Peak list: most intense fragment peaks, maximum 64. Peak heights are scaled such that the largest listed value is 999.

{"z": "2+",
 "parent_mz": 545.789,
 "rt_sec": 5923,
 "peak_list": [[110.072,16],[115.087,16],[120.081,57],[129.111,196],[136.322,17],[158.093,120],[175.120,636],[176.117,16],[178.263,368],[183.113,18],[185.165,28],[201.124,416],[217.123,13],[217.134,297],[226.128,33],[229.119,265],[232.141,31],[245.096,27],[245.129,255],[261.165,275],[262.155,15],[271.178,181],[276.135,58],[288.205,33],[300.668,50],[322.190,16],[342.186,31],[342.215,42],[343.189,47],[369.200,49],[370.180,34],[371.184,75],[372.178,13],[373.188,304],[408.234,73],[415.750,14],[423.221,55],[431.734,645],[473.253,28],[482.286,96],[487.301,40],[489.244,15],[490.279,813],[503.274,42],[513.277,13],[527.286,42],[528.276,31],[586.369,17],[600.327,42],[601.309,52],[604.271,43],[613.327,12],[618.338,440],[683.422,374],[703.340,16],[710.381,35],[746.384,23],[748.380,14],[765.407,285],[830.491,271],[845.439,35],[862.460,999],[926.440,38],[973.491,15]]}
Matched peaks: 120.08 [F immonium]; 158.09 [y1-NH3]; 175.12 [y1]; 201.12 [a2]; 217.13 [int PF-CO]; 229.12 [b2]; 245.13 [int PF]; 276.14 [int FQ]; 322.19 [y2]; 373.19 [int PFQ]; 423.22 [y7-NH3++]; 431.73 [y7++]; 473.25 [y4-NH3]; 490.28 [y4]; 618.34 [y5]; 748.38 [y6-NH3]; 765.41 [y6]; 845.44 [y7-NH3]; 862.46 [y7]; 973.49 [y8-H2O]
Sequence: VEPFQPAFR
Confidence in the match: 99%
Runners-up: none
Mods: none; Molecular formula: C52H75N13O13; Monoisotopic mass: 1089.5607 Da; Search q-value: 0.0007

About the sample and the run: The sample is from Rhizobium etli CFN 42. The sample: strain: CFN42; material: bacteroids from root nodules; setting: symbiosis with Phaseolus vulgaris; time: 18 days post-inoculation. Enzyme used for proteolysis: trypsin. Instrument: LTQ (fragmentation by HCD).